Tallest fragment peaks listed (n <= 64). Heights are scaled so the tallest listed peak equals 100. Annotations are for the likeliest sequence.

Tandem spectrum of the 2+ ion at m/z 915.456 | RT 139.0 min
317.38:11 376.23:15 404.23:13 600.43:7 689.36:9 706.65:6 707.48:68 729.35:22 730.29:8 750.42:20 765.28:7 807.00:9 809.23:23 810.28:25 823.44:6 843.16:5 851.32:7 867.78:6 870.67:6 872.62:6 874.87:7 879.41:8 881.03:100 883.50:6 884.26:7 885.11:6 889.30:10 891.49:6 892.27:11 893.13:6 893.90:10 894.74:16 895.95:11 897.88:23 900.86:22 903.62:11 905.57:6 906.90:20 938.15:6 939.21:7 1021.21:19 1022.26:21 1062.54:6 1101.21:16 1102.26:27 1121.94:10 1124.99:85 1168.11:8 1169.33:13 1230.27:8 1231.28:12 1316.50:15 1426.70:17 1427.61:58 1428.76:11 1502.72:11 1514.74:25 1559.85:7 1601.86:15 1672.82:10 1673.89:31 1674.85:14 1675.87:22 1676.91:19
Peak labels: a2 = 376.23 | b2 = 404.23 | b4 = 600.43 | b5 = 729.35 | b5 M+1 = 730.29 | y6 = 809.23 | b6 = 892.27 | b6 M+1 = 893.13 | y7 = 938.15 | b7 = 1021.21 | y8 = 1101.21 | y9 = 1230.27 | y11 = 1426.70
Peptide call: [TMT6plex]-SSPVEYEFFWGPR
Probability: 0.90
Other possibilities: none close
Modifications: a TMT 6/10/11-plex tag on the N-terminus
Molecular formula: C85[13C]4H121N18[15N]O23
Calculated monoisotopic mass: 1828.8987 Da
Share of listed intensity explained: 16%
Cleavages seen: 5 of 12

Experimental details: Sample organism: Homo sapiens. Conditions of this sample: run type: fraction series; material: hiPSC-derived pancreatic endocrine cells and adult pancreatic islets (mixed in TMT pool); extract: basic pH reversed-phase peptide fraction. Proteolysis: trypsin. Tandem mass spectra were obtained on Orbitrap Fusion by means of CID fragmentation. Expect fragment mass errors of up to 0.5 m/z.